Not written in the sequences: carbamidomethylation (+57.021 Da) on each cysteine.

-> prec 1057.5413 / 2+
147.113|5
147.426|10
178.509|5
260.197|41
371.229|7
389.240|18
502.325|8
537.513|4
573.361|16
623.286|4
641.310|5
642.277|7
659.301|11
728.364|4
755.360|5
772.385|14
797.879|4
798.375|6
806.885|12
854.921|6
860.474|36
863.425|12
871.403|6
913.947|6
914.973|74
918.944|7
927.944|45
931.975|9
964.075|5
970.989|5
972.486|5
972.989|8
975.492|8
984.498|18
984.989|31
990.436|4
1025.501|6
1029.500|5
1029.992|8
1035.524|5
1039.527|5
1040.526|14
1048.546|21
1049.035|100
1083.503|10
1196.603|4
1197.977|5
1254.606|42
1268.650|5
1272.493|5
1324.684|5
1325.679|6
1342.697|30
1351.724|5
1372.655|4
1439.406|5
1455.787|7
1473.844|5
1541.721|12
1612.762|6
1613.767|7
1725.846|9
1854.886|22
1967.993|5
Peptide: GIDSTNALPRNDGTEALEIK - very strong
Elemental formula: C88H148N26O34
Calculated monoisotopic mass: 2113.0651 Da
Precursor mass error: +1.4 ppm
Explained intensity: 77%
Bonds covered: 11 of 19
Measured neutral mass: 2113.068 Da
Interpreted peaks:
  147.113 y_1
  260.197 y_2
  371.229 y_3-18
  389.240 y_3
  502.325 y_4
  573.361 y_5
  642.277 b_7-17
  659.301 b_7
  755.360 b_8-17
  772.385 b_8
  797.879 b_16-18^2
  798.375 b_16-17^2
  806.885 b_16^2
  854.921 b_17-17^2
  860.474 y_8
  863.425 b_17^2
  914.973 y_17^2
  918.944 b_18-18^2
  927.944 b_18^2
  972.486 y_18^2
  972.989 y_18^2 13C
  975.492 y_9
  984.498 b_19^2
  1048.546 parent-18^2
  1049.035 parent-17^2
  1254.606 b_12
  1324.684 y_12-18
  1325.679 y_12-17
  1342.697 y_12
  1455.787 y_13
  1541.721 b_15
  1612.762 b_16
  1613.767 b_16 13C
  1725.846 b_17
  1854.886 b_18

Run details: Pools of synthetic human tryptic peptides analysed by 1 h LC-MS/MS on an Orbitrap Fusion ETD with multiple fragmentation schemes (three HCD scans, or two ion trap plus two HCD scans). The sample: run type: standard. Fragmentation = HCD. The sample consists of synthetic peptides.